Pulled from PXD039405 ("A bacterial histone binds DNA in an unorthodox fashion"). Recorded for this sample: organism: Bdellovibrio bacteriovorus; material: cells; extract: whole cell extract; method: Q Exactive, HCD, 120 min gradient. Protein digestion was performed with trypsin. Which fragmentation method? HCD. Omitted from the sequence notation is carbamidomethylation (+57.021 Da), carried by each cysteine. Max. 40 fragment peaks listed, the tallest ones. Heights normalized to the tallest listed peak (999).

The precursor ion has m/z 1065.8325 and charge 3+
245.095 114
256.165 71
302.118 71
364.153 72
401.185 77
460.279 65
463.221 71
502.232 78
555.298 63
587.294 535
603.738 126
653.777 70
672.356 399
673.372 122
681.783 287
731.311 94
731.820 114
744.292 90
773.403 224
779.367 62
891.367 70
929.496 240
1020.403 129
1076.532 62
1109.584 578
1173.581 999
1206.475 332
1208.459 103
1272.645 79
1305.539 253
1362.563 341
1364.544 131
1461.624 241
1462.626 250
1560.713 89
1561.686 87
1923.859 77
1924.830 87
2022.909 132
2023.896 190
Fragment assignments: 245.095 [b2-H2O], 256.165 [int VGV], 302.118 [int PM(+15.99)G], 364.153 [int TDF], 401.185 [int VPM(+15.99)G], 460.279 [y4], 463.221 [int VTDF], 502.232 [int PM(+15.99)GVT], 555.298 [y11-CH4SO++], 587.294 [y11++], 603.738 [b11++], 672.356 [y6], 681.783 [b13++], 731.311 [b14++], 744.292 [b7], 773.403 [y7], 891.367 [b8], 929.496 [y9], 1020.403 [b9], 1076.532 [y10], 1109.584 [y11-CH4SO], 1173.581 [y11], 1206.475 [b11], 1272.645 [y12], 1305.539 [b12], 1362.563 [b13], 1461.624 [b14], 1462.626 [b14 isotope], 1560.713 [b15], 1923.859 [b18], 2022.909 [b19], 2023.896 [b19 isotope]
Candidates: {"DFAHGTDFEGEVGVVTDFVPM(+15.99)GVTPDEALK": "very strong"}
Mods: oxidation on M21
Molecular formula: C142H211N33O49S
Calculated mass: 3194.4754 Da
Precursor error: +0.1 ppm
Share of listed intensity explained: 89%
Bonds covered: 15 of 29
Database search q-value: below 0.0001
Order taken from the database: D1-D7, G10-E11, T16-F18, G22-V23, P25-D26, E27-K30